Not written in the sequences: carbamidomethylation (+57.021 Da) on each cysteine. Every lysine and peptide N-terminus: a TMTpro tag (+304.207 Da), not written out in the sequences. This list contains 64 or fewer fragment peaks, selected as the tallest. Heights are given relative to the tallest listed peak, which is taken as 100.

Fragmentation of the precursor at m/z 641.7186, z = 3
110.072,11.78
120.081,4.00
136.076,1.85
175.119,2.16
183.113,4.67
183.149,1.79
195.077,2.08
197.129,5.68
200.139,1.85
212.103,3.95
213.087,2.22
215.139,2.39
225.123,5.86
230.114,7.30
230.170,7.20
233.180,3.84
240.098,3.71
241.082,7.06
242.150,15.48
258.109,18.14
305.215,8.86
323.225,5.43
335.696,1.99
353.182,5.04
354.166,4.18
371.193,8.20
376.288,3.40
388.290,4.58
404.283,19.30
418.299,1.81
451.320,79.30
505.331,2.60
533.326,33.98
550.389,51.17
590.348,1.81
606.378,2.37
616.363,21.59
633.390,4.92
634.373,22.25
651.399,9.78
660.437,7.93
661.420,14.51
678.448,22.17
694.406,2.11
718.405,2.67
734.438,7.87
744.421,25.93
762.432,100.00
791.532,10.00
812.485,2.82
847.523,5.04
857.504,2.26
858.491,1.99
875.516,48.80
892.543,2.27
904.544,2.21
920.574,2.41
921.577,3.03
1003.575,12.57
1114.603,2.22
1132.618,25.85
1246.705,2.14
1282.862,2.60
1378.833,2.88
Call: VETQLQELQVK 99%
Modified residues: only the fixed ones; Chemical formula: C73[13C]14H149N17[15N]4O26; Calculated mass: 1922.1334 Da; Precursor mass error: +0.3 ppm; Matched intensity: 83%; Cleavages seen: 10 of 10; Source protein: Myosin-9 (MYH9, A0A9F2QYK1); Protein positions: 1250-1260; Neutral mass: 1922.134 Da; Stretches of unproven order: none
Peak labels:
mz,ion
212.103,internal-TQ-H2O
230.114,internal-TQ
240.098,internal-QE-H2O
242.150,internal-QL
258.109,internal-QE
305.215,intact tag
353.182,internal-LQE-H2O
371.193,internal-LQE
376.288,a1
404.283,b1
451.320,y1
505.331,a2
533.326,b2
550.389,y2
606.378,a3
616.363,b3-H2O
634.373,b3
660.437,y3-H2O
661.420,y3-NH3
678.448,y3
734.438,a4
744.421,b4-H2O
762.432,b4
791.532,y4
847.523,a5
857.504,b5-H2O
858.491,b5-NH3
875.516,b5
920.574,y5
1003.575,b6
1114.603,b7-H2O
1132.618,b7

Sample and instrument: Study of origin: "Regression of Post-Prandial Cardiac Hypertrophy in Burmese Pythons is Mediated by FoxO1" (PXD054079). This sample is of Python bivittatus origin. The sample: material: heart ventricle tissue; mixed: pooled feeding timepoints (TMT multiplex). Peptides were generated by digestion with trypsin. Note that the instrument was Q Exactive HF-X. Processing: isotope clusters collapsed and converted to charge 1; other peaks left as measured.